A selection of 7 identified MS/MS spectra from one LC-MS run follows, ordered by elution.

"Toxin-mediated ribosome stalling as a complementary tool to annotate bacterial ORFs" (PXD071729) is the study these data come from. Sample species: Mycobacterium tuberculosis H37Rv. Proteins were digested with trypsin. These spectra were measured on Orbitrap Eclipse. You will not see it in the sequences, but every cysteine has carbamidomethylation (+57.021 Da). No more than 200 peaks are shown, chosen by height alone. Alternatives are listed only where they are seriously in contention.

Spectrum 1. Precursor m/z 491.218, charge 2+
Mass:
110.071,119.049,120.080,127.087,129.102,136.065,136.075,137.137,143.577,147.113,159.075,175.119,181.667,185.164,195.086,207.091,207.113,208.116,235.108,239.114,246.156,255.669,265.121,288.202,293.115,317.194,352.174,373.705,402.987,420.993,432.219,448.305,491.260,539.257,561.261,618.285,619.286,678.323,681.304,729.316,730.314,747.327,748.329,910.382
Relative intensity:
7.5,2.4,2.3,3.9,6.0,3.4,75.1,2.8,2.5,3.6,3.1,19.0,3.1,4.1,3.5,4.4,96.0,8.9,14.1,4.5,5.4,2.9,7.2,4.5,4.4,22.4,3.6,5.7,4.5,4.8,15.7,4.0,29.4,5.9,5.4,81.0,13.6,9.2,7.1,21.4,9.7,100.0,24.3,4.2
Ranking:
- AYEGEDAAR, confident
Formula: C40H60N12O17 | Backbone bonds with an ion: 8 of 8 | Taxon: Mycobacterium tuberculosis
Identified fragments: y1 = 175.119 | y2 = 246.156 | y3 = 317.194 | y4 = 432.219 | y5 = 561.261 | y6 = 618.285 | y7 = 747.327 | y8 = 910.382 | b2 = 235.108 | y7-H2O = 729.316 | a2 = 207.113 | internal YE-CO = 265.121 | internal YE = 293.115 | Y immonium = 136.075 | a2 isotope = 208.116 | y6 isotope = 619.286 | y7-H2O isotope = 730.314 | y7 isotope = 748.329

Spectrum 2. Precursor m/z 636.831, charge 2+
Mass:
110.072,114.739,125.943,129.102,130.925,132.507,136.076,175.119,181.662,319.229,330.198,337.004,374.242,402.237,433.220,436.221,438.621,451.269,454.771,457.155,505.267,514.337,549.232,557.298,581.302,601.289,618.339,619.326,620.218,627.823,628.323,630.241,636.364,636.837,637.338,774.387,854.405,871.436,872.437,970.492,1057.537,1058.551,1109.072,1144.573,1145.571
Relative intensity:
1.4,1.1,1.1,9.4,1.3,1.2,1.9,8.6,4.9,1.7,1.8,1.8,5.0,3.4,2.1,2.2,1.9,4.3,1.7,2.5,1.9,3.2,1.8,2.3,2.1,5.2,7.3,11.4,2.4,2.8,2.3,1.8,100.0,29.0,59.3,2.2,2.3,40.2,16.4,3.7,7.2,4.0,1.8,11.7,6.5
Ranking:
- KSSVPNENIER, confident
Formula: C52H89N17O20 | Backbone bonds with an ion: 6 of 10 | Taxon: Mycobacterium tuberculosis
Identified fragments: y1 = 175.119 | y6 = 774.387 | y7 = 871.436 | y7^2+ = 436.221 | y8 = 970.492 | y9 = 1057.537 | y10 = 1144.573 | b4 = 402.237 | y7-NH3 = 854.405 | a4 = 374.242 | precursor-H2O^2+ = 627.823 | precursor^2+ = 636.837 | precursor-H2O^2+ isotope = 628.323 | y7 isotope = 872.437 | y10 isotope = 1145.571

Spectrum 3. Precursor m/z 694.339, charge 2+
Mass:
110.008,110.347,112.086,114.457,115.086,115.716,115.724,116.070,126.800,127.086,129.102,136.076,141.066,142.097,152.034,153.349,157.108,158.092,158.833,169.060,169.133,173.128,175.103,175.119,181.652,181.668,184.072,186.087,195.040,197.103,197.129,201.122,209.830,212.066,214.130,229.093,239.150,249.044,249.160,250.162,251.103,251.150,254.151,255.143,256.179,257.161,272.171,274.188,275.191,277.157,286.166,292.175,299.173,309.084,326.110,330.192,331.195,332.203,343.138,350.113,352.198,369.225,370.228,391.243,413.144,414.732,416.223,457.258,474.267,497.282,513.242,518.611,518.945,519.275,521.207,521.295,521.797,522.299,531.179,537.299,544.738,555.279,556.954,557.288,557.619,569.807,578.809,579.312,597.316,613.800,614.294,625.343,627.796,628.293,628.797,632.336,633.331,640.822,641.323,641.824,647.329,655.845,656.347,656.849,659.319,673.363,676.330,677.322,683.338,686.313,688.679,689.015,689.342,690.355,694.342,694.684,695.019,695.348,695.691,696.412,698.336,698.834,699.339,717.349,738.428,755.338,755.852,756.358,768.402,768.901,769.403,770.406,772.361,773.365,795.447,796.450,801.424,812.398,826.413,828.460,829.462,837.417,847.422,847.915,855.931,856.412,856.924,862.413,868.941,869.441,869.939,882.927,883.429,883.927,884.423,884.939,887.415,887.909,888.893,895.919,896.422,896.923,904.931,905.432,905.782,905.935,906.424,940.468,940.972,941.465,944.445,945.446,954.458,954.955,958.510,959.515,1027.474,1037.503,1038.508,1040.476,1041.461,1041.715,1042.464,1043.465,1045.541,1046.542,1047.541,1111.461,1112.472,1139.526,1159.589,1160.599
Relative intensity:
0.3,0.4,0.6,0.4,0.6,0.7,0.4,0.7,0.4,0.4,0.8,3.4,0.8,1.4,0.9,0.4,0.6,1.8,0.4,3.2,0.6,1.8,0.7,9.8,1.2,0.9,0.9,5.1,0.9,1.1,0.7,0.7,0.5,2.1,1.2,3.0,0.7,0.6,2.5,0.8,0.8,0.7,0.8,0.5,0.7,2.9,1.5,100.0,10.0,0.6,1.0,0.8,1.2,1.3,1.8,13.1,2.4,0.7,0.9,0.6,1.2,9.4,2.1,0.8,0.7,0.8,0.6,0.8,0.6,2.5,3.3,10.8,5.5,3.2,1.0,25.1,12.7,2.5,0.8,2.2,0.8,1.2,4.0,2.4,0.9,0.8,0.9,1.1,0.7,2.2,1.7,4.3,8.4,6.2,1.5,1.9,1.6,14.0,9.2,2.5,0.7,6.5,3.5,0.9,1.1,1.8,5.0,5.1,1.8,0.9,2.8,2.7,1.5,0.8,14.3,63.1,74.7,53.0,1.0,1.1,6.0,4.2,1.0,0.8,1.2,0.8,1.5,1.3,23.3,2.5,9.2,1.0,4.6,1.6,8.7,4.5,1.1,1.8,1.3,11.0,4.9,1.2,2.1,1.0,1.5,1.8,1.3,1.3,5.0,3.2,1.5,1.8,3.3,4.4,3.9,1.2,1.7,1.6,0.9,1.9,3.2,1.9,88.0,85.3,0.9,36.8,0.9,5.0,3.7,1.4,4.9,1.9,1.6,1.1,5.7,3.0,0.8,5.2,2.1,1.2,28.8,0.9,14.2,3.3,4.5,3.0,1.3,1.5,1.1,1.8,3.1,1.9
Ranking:
- NNNSYGLQQPPR, probable
Formula: C58H90N20O20 | Backbone bonds with an ion: 10 of 11 | Taxon: Mycobacterium tuberculosis
Identified fragments: y1 = 175.119 | y2 = 272.171 | y3 = 369.225 | y4 = 497.282 | y5 = 625.343 | y6 = 738.428 | y7 = 795.447 | y8 = 958.510 | y9 = 1045.541 | y10 = 1159.589 | b2 = 229.093 | b3 = 343.138 | y1-H2O = 157.108 | y1-NH3 = 158.092 | y2-NH3 = 255.143 | y3-NH3 = 352.198 | b2-NH3 = 212.066 | b3-NH3 = 326.110 | b4-NH3 = 413.144 | precursor^2+ = 694.342 | R-NH3 immonium = 112.086 | Y immonium = 136.076 | y3 isotope = 370.228 | y7 isotope = 796.450 | y8 isotope = 959.515 | y9 isotope = 1046.542 | y9 2nd isotope = 1047.541 | y10 isotope = 1160.599

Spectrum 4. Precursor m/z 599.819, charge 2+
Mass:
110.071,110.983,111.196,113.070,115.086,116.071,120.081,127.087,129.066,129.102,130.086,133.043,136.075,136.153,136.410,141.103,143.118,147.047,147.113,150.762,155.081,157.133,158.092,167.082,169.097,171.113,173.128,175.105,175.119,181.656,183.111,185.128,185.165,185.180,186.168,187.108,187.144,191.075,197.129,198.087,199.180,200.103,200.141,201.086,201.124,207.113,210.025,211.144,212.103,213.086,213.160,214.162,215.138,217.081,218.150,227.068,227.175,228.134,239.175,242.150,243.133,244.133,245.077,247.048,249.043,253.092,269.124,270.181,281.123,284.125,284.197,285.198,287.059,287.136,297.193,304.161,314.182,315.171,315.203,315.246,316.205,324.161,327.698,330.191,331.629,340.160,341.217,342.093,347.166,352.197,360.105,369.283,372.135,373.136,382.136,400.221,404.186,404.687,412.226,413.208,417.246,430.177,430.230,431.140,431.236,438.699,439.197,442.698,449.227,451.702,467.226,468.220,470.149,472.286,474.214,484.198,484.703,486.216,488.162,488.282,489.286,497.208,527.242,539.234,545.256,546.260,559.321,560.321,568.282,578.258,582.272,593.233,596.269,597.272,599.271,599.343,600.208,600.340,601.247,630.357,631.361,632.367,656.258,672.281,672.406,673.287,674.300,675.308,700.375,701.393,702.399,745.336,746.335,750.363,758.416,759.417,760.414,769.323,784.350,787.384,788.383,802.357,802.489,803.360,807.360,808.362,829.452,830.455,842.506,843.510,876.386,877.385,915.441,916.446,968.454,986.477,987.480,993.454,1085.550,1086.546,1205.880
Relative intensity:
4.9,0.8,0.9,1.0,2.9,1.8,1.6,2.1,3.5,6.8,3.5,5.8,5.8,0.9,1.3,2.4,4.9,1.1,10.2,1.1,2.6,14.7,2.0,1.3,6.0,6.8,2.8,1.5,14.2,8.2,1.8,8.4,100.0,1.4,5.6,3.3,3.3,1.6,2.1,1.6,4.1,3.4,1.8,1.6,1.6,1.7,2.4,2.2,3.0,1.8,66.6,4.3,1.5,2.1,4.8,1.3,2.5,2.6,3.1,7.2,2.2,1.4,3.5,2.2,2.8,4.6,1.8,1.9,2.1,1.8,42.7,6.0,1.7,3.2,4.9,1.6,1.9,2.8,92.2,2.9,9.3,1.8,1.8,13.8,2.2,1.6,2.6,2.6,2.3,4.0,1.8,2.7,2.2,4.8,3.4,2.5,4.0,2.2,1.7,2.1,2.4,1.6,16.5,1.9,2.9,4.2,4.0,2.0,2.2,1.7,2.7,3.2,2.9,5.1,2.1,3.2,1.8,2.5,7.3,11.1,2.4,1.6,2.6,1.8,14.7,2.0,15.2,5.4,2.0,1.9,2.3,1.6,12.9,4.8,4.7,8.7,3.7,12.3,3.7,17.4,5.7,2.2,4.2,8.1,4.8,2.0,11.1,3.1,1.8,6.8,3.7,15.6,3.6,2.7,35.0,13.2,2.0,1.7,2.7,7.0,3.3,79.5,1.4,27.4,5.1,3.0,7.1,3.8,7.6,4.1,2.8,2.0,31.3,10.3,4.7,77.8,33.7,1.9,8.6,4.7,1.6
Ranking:
- IVALGAEDDPAK, confident
Formula: C52H87N13O19 | Backbone bonds with an ion: 11 of 11 | Taxon: Mycobacterium tuberculosis
Identified fragments: y1 = 147.113 | y2 = 218.150 | y3 = 315.203 | y4 = 430.230 | y5 = 545.256 | y6 = 674.300 | y7 = 745.336 | y8 = 802.357 | y9 = 915.441 | y10 = 986.477 | y11 = 1085.550 | b2 = 213.160 | b3 = 284.197 | y1-H2O = 129.102 | y1-NH3 = 130.086 | y2-H2O = 200.141 | y2-NH3 = 201.124 | y3-H2O = 297.193 | y4-NH3 = 413.208 | y5-H2O = 527.242 | y8-H2O = 784.350 | a2 = 185.165 | internal GA = 129.066 | internal PA-CO = 141.103 | internal VA-CO = 143.118 | internal AL-CO = 157.133 | internal PA = 169.097 | internal VA = 171.113 | internal AL = 185.128 | internal AE = 201.086 | internal DP = 213.086 | internal ED-CO = 217.081 | internal ED-H2O = 227.068 | internal ALG = 242.150 | internal ED = 245.077 | internal DPA = 284.125 | internal VALG = 341.217 | internal EDD-H2O = 342.093 | internal EDD = 360.105 | internal GAED = 373.136 | internal AEDD = 431.140 | a2 isotope = 186.168 | b2 isotope = 214.162 | b3 isotope = 285.198 | y3 isotope = 316.205 | y4 isotope = 431.236 | y5 isotope = 546.260 | y6 isotope = 675.308 | y7 isotope = 746.335 | y8 isotope = 803.360 | y9 isotope = 916.446 | y10 isotope = 987.480 | y11 isotope = 1086.546
Likely interfering peptide: TLHDEPNCAGAAAALER (3+, m/z 599.28): y1 = 175.119 | b2 = 215.138 | y2 = 304.161 | b3 = 352.197 | y3 = 417.246 | b4 = 467.226 | y4 = 488.282 | y5 = 559.321 | b5 = 596.269 | y6 = 630.357 | y7 = 701.393 | y8 = 758.416 | b7 = 807.360 | y9 = 829.452

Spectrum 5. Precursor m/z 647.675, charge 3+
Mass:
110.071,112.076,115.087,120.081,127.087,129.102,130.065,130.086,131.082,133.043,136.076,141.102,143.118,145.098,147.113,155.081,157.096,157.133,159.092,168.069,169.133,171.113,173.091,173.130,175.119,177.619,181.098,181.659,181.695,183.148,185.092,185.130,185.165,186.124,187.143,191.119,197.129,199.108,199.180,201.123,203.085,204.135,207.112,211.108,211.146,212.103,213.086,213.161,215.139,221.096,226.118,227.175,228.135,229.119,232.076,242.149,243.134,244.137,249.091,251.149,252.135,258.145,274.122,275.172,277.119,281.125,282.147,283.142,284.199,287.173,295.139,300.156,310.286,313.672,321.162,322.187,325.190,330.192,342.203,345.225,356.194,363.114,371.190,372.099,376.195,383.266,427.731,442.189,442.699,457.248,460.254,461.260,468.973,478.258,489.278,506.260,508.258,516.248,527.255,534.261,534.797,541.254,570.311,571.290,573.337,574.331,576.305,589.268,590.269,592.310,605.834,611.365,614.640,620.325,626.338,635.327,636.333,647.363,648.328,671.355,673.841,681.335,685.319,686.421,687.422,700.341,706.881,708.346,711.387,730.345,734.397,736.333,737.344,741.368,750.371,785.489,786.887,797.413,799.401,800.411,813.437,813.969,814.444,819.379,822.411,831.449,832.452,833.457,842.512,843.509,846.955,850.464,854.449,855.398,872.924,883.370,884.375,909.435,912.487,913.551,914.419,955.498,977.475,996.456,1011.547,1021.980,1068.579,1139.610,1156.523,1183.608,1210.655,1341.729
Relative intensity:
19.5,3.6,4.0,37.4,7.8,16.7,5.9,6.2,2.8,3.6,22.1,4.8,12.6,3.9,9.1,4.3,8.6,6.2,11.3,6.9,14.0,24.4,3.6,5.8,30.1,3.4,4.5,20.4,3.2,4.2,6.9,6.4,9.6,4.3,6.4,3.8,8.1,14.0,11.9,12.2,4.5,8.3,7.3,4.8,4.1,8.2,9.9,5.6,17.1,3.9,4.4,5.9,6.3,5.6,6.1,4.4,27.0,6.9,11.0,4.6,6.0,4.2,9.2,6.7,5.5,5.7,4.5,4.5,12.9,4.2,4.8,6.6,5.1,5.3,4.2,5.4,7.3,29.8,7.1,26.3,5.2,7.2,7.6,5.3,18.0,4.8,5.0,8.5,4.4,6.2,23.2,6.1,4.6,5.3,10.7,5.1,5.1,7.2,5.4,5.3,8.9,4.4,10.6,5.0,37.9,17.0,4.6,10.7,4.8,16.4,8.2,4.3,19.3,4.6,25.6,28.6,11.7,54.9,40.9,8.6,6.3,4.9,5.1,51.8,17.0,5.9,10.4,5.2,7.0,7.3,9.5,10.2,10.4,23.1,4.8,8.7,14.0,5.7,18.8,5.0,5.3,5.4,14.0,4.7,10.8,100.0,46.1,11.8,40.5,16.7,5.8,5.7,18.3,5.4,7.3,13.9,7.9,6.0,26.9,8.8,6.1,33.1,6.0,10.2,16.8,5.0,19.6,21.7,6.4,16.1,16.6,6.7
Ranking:
- LEVWDSPNSAGVIIDAVR, confident
Formula: C86H137N23O28 | Backbone bonds with an ion: 11 of 17 | Taxon: Mycobacterium tuberculosis
Identified fragments: y1 = 175.119 | y3 = 345.225 | y4 = 460.254 | y5 = 573.337 | y5^2+ = 287.173 | y6 = 686.421 | y7 = 785.489 | y8 = 842.512 | y9 = 913.551 | b2 = 243.134 | b3 = 342.203 | b6 = 730.345 | b11 = 1156.523 | a2 = 215.139 | internal AGV = 228.135 | internal GVII = 383.266 | W immonium = 159.092 | b2 isotope = 244.137 | y4 isotope = 461.260 | y6 isotope = 687.422 | y8 isotope = 843.509
Likely interfering peptide: TPTACAMAALTLDHLSGGR (3+, m/z 648.32): b2 = 199.108 | b3 = 300.156 | y4 = 376.195 | y5 = 489.278 | y6 = 626.338 | y7 = 741.368 | y8 = 854.449 | y9 = 955.498 | y10 = 1068.579 | y12 = 1210.655

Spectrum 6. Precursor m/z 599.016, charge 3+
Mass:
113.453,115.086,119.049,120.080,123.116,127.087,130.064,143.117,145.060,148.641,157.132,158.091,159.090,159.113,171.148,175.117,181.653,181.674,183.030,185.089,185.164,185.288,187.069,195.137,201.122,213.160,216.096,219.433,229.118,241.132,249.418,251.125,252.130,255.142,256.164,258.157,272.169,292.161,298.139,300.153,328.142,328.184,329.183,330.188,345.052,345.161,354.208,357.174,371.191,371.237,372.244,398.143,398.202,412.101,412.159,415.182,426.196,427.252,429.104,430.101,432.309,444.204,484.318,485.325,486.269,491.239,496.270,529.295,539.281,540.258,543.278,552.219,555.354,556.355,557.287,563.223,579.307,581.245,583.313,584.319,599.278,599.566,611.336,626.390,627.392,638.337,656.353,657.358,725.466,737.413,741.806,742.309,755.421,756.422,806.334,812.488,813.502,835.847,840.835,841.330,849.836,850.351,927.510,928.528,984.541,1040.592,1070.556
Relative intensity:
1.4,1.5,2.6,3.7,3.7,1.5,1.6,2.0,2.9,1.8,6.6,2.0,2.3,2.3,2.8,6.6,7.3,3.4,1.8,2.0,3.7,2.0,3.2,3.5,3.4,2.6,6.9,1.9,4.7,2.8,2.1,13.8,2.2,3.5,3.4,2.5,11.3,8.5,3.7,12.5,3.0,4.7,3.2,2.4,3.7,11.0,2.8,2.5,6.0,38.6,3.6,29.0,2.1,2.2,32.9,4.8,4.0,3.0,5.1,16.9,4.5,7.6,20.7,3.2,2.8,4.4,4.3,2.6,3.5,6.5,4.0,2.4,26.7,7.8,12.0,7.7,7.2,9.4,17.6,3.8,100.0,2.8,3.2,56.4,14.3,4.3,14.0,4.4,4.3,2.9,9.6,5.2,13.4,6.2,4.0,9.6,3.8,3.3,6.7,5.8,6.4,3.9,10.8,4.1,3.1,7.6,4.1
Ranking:
- SGALDIVVIDSVAALVPR, confident
Formula: C80H139N21O25 | Backbone bonds with an ion: 16 of 17 | Taxon: Mycobacterium tuberculosis
Identified fragments: y1 = 175.117 | y2 = 272.169 | y3 = 371.237 | y4 = 484.318 | y5 = 555.354 | y6 = 626.390 | y7 = 725.466 | y8 = 812.488 | y9 = 927.510 | y10 = 1040.592 | b2 = 145.060 | b3 = 216.096 | b4 = 329.183 | b5 = 444.204 | b6 = 557.287 | b7 = 656.353 | b8 = 755.421 | b11 = 1070.556 | y1-NH3 = 158.091 | y2-NH3 = 255.142 | y3-NH3 = 354.208 | b5-H2O = 426.196 | b6-H2O = 539.281 | b7-H2O = 638.337 | b8-H2O = 737.413 | a6 = 529.295 | internal AAL = 256.164 | internal ALD = 300.153 | internal DIV = 328.184 | internal GALD = 357.174 | internal DIVV = 427.252 | y4 isotope = 485.325 | y5 isotope = 556.355 | y6 isotope = 627.392 | b7 isotope = 657.358 | b8 isotope = 756.422

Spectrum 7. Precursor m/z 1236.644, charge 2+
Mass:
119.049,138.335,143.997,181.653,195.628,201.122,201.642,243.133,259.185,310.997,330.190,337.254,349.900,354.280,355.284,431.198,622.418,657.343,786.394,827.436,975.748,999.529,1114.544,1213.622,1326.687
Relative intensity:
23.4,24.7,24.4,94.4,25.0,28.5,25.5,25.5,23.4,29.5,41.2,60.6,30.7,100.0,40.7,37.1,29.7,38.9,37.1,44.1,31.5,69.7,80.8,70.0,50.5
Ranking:
- EIVTTM[+15.9949]LINDLVDTAGITYAFR, probable
Formula: C110H178N26O36S | Backbone bonds with an ion: 7 of 21 | Taxon: Mycobacterium tuberculosis
Identified fragments: y5 = 657.343 | y7 = 827.436 | y9 = 999.529 | y10 = 1114.544 | y11 = 1213.622 | y12 = 1326.687 | b2 = 243.133 | b7-H2O = 786.394